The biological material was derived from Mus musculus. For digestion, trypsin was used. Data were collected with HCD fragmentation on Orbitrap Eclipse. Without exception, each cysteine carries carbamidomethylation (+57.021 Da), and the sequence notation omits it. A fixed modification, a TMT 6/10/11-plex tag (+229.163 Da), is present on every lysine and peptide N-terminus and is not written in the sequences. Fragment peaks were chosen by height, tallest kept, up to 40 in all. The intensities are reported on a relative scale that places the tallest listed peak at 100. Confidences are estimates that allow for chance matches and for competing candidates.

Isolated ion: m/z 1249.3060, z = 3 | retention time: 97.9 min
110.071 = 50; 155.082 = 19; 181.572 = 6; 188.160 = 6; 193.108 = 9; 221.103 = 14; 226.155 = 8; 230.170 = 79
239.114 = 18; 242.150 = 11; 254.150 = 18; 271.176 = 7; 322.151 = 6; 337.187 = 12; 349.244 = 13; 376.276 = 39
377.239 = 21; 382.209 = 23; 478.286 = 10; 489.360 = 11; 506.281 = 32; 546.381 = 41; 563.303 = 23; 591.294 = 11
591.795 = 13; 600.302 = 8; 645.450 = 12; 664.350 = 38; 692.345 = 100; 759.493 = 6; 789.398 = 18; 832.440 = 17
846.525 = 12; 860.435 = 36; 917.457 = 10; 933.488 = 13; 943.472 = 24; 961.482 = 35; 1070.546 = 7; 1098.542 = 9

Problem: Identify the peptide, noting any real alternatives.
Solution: FEGEPATHTQPGVQLQSNTYDLQESNVGLK (prob. 99%)

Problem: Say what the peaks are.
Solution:
- Imm-H, 110.07
- internal PG, 155.08
- internal TH-H2O, 221.10
- cleaved tag, 230.17
- internal TH, 239.11
- internal QL, 242.15
- internal PGV, 254.15
- a1, 349.24
- y1, 376.28
- b1, 377.24
- internal QPGV, 382.21
- a2, 478.29
- y2, 489.36
- b2, 506.28
- y3, 546.38
- b3, 563.30
- b9-H2O^2, 591.29
- b9-H2O^2 M+1, 591.80
- b9^2, 600.30
- y4, 645.45
- a4, 664.35
- b4, 692.35
- y5, 759.49
- b5, 789.40
- a6, 832.44
- y6, 846.53
- b6, 860.44
- a7, 933.49
- b7-H2O, 943.47
- b7, 961.48
- a8, 1070.55
- b8, 1098.54